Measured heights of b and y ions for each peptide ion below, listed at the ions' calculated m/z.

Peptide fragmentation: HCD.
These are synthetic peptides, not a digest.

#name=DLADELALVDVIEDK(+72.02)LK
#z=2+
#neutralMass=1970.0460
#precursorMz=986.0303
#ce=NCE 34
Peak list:
147.113 12.78 y1
229.118 92.48 b2
260.197 16.15 y2
300.155 57.28 b3
415.182 37.70 b4
460.313 65.14 y3
544.225 51.12 b5
575.340 55.03 y4
657.309 25.39 b6
704.383 58.30 y5
728.346 40.80 b7
817.467 50.63 y6
841.430 8.67 b8
916.535 39.36 y7
940.499 2.85 b9
1031.562 100.00 y8
1130.630 89.06 y9
1243.714 70.02 y10
1314.751 79.25 y11
1427.836 17.74 y12
1556.878 5.73 y13
1671.905 5.13 y14
$$$$

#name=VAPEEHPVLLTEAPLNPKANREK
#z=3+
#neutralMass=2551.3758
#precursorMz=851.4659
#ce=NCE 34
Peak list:
147.113 16.11 y1
171.113 19.90 b2
421.746 14.64 y7²⁺
478.767 8.03 y8²⁺
526.251 5.82 b5
583.836 27.05 y10²⁺
619.354 7.27 y11²⁺
663.310 26.44 b6
734.399 5.29 y13²⁺
842.484 66.50 y7
859.431 5.79 b8
945.544 14.11 y17²⁺
956.527 37.45 y8
972.515 12.66 b9
1014.073 7.04 y18²⁺
1069.611 18.86 y9
1085.599 11.85 b10
1166.664 100.00 y10
1237.701 28.88 y11
1315.689 15.80 b12
1366.744 9.13 y12
1386.726 26.59 b13
1467.791 18.29 y13
$$$$

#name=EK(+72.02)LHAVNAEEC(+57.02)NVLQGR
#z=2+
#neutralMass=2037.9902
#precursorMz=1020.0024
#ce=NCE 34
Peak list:
175.119 37.16 y1
232.140 34.77 y2
330.166 100.00 b2
360.199 27.69 y3
443.250 55.71 b3
473.283 31.32 y4
572.352 9.81 y5
580.309 93.99 b4
651.346 67.82 b5
686.394 18.43 y6
750.414 58.35 b6
864.457 10.43 b7
935.495 22.79 b8
1193.580 11.26 b10
$$$$

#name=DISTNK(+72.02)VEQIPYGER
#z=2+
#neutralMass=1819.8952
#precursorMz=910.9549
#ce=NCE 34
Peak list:
175.119 17.43 y1
229.118 14.51 b2
304.162 1.00 y2
316.150 4.04 b3
361.183 7.81 y3
524.246 3.24 y4
531.241 3.48 b5
621.299 100.00 y5
731.357 12.38 b6
734.383 22.47 y6
830.425 2.72 b7
862.442 18.31 y7
991.484 53.08 y8
1090.553 39.70 y9
1290.669 13.07 y10
1404.712 10.03 y11
1592.792 4.74 y13
$$$$

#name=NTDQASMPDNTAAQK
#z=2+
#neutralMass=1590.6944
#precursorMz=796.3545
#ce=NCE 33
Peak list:
147.113 4.11 y1
216.098 27.49 b2
275.171 4.08 y2
331.125 9.59 b3
346.208 12.29 y3
417.246 10.74 y4
422.712 2.72 y8²⁺
459.183 6.60 b4
518.293 7.08 y5
530.221 7.87 b5
617.253 2.95 b6
632.336 13.85 y6
747.363 4.25 y7
748.293 0.97 b7
844.416 100.00 y8
975.456 22.46 y9
1062.488 41.04 y10
1133.526 24.27 y11
1261.584 4.05 y12
1376.611 5.74 y13
$$$$

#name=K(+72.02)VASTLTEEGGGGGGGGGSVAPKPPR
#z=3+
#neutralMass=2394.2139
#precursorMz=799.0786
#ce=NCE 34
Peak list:
175.119 42.07 y1
300.192 45.48 b2
369.224 100.00 y3
371.229 45.41 b3
458.261 6.30 b4
568.812 8.37 y13²⁺
594.372 72.61 y5
597.323 13.51 y14²⁺
625.834 10.84 y15²⁺
654.344 9.23 y16²⁺
665.409 37.70 y6
672.393 6.74 b6
682.855 32.15 y17²⁺
747.376 22.49 y18²⁺
764.478 9.36 y7
811.898 23.17 y19²⁺
851.510 7.95 y8
862.422 42.48 y20²⁺
908.531 9.64 y9
918.964 21.55 y21²⁺
965.553 15.45 y10
969.487 31.27 y22²⁺
1013.003 31.84 y23²⁺
1014.006 11.52 b23²⁺
1022.574 15.91 y11
1048.522 78.47 y24²⁺
1079.596 17.37 y12
1098.056 11.28 y25²⁺
1136.617 19.67 y13
1193.639 14.82 y14
1250.660 22.06 y15
1307.682 22.20 y16
1364.703 48.19 y17
1493.745 21.78 y18
1622.788 10.13 y19
1723.836 12.23 y20
$$$$

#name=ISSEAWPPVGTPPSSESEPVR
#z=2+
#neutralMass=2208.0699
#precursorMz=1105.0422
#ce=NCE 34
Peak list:
175.119 14.21 y1
201.123 4.49 b2
371.240 28.74 y3
417.198 3.19 b4
488.235 9.15 b5
542.767 15.37 y10²⁺
587.315 12.55 y5
674.314 11.58 b6
719.862 4.40 y14²⁺
768.389 82.91 y15²⁺
771.367 4.55 b7
803.389 4.46 y7
890.421 3.50 y8
987.474 12.81 y9
1024.510 2.47 b10
1084.527 93.26 y10
1185.575 9.34 y11
1242.596 37.57 y12
1341.664 6.91 y13
1438.717 25.39 y14
1493.727 3.75 b15
1535.770 100.00 y15
$$$$